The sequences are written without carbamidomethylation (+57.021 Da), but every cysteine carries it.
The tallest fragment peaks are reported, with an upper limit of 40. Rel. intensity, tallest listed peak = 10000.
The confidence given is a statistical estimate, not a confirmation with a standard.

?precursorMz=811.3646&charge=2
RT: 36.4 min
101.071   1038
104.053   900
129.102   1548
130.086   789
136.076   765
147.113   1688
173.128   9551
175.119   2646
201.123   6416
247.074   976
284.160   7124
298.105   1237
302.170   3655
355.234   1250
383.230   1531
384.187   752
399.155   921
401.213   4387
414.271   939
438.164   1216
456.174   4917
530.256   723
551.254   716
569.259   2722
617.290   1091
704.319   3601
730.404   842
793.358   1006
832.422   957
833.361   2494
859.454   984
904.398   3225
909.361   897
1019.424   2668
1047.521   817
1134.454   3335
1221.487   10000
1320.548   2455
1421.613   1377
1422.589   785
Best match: SLTVSDDAESSEPER
Match probability: 99%
Next best: none found
PTMs: none
Formula: C64H104N18O31
Monoisotopic mass: 1620.7115 Da
Precursor mass error: +1.9 ppm
Matched intensity: 71%
Backbone bonds with an ion: 12 of 14
Measured neutral mass: 1620.715 Da
Order taken from the database: S1-L2, P13-E14
Explained peaks: 175.119 is y_1; 401.213 is y_3; 530.256 is y_4; 617.290 is y_5; 704.319 is y_6; 833.361 is y_7; 904.398 is y_8; 1019.424 is y_9; 1134.454 is y_10; 1221.487 is y_11; 1320.548 is y_12; 1421.613 is y_13; 201.123 is b_2; 302.170 is b_3; 384.187 is y_3-NH3; 284.160 is b_3-H2O; 383.230 is b_4-H2O; 173.128 is a_2

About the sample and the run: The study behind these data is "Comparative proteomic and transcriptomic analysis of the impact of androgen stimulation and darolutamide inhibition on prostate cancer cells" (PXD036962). This sample is of Homo sapiens origin. Androgen-sensitive VCaP prostate cancer cells were stimulated with the synthetic androgen R1881 and treated with the AR antagonist darolutamide, and profiled by label-free proteomics at two time points. The study compares protein responses with transcript responses to androgen stimulation and AR inhibition. Experimental condition: strain: VCaP; material: prostate cancer cell line. The protein sample was treated with trypsin for digestion. The spectra come from Q Exactive Plus, and fragmentation was by HCD.